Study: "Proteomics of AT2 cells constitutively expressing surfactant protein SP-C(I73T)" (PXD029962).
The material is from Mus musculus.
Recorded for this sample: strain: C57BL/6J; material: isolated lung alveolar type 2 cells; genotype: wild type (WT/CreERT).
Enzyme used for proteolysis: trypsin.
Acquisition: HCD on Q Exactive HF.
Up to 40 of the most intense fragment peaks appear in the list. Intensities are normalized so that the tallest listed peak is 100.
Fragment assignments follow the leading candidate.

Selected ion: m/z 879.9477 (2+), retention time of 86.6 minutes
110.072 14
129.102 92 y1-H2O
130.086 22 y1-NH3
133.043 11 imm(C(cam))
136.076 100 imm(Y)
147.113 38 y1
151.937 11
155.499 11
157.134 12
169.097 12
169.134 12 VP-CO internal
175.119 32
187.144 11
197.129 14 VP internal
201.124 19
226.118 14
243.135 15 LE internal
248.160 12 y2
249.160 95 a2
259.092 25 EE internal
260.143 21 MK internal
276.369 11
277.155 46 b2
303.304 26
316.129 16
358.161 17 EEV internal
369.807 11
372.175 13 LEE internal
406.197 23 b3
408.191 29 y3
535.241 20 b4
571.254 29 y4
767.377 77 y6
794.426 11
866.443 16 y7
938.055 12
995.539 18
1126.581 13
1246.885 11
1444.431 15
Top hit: YLEEVMKVPVYC[Carbamidomethyl]TK - 0.99
Molecular formula: C80H127N17O23S2
Monoisotopic mass: 1757.8732 Da
Error: +4.3 ppm
Protein: Phosphoacetylglucosamine mutase (Pgm3, Q9CYR6)
Location: 337-350
Protein's organism: Mus musculus
Precursor neutral mass: 1757.881 Da